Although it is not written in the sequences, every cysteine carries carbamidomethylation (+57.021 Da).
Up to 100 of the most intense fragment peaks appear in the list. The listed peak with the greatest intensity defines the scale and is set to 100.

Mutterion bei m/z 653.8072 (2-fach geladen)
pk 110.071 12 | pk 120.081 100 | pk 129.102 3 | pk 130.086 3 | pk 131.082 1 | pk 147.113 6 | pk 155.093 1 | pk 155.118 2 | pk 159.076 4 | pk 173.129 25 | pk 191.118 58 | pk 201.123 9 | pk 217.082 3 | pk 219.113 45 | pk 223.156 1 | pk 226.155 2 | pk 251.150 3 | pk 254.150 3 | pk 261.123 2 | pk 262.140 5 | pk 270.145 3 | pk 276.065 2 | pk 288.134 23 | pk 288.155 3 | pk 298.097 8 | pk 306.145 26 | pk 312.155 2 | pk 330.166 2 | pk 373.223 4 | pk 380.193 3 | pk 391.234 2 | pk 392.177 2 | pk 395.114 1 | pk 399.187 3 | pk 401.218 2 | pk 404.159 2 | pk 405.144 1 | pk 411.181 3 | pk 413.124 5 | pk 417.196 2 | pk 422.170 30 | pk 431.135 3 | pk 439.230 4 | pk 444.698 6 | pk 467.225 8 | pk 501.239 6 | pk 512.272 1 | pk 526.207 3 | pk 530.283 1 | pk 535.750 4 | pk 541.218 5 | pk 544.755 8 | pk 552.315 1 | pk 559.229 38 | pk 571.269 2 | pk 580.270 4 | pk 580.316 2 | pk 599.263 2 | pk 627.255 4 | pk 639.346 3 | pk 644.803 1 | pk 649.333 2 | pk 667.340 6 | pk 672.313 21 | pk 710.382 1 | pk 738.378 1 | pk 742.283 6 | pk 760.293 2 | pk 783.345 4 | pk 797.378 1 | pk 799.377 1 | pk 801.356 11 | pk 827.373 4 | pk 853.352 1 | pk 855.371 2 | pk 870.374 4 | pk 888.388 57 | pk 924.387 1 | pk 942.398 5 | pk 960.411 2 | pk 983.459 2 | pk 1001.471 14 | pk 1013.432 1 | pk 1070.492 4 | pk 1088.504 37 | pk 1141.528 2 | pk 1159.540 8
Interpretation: FASLSELHCDK (very strong, 99%)
PTMs: only the fixed ones; Molecular formula: C56H87N15O19S; Error: -1.9 ppm; Matched intensity: 89%; Bond coverage: 10 of 10; Protein: Hemoglobin fetal subunit beta (P02081); Species: Bos taurus; Stretches of unproven order: none
Peaks accounted for: 147.113 -> y(1), 262.140 -> y(2), 422.170 -> y(3), 559.229 -> y(4), 672.313 -> y(5), 801.356 -> y(6), 888.388 -> y(7), 444.698 -> y(7)++, 1001.471 -> y(8), 501.239 -> y(8)++, 1088.504 -> y(9), 544.755 -> y(9)++, 1159.540 -> y(10), 580.270 -> y(10)++, 219.113 -> b(2), 306.145 -> b(3), 129.102 -> y(1)-H2O, 130.086 -> y(1)-NH3, 404.159 -> y(3)-H2O, 405.144 -> y(3)-NH3, 541.218 -> y(4)-H2O, 783.345 -> y(6)-H2O, 392.177 -> y(6)-H2O++, 870.374 -> y(7)-H2O, 983.459 -> y(8)-H2O, 1070.492 -> y(9)-H2O, 535.750 -> y(9)-H2O++, 1141.528 -> y(10)-H2O, 571.269 -> y(10)-H2O++, 288.134 -> b(3)-H2O, 401.218 -> b(4)-H2O, 191.118 -> a(2), 644.803 -> precursor-H2O++, 131.082 -> int AS-CO, 159.076 -> int AS, 173.129 -> int SL-CO, 201.123 -> int SL, 217.082 -> int SE, 223.156 -> int LH-CO, 251.150 -> int LH, 270.145 -> int SLS-H2O, 276.065 -> int CD, 288.155 -> int SLS, 298.097 -> int HC, 312.155 -> int LSE-H2O, 330.166 -> int LSE, 380.193 -> int ELH, 411.181 -> int LHC, 413.124 -> int HCD, 417.196 -> int SLSE, 467.225 -> int SELH, 526.207 -> int LHCD, 110.071 -> Imm-H, 120.081 -> Imm-F

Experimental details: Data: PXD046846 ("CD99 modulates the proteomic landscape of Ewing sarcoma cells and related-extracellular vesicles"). This sample is of Homo sapiens origin. The study asks how silencing of the surface molecule CD99 changes the proteome of Ewing sarcoma cells and their extracellular vesicles. Stable CD99-silenced (shRNA) and scrambled-control TC-71 cells were compared by label-free proteomics. This deposit holds the vesicle runs: two variants, each with two biological replicates injected twice. Experimental condition: strain: TC-71; material: extracellular vesicles from cell culture medium; health: Ewing sarcoma; medium: IMDM with 10% vesicle-depleted fetal bovine serum; time: 24 h conditioning; extract: RIPA lysate, tryptic digest. Protein digestion was performed with trypsin. Acquisition was done on Q Exactive.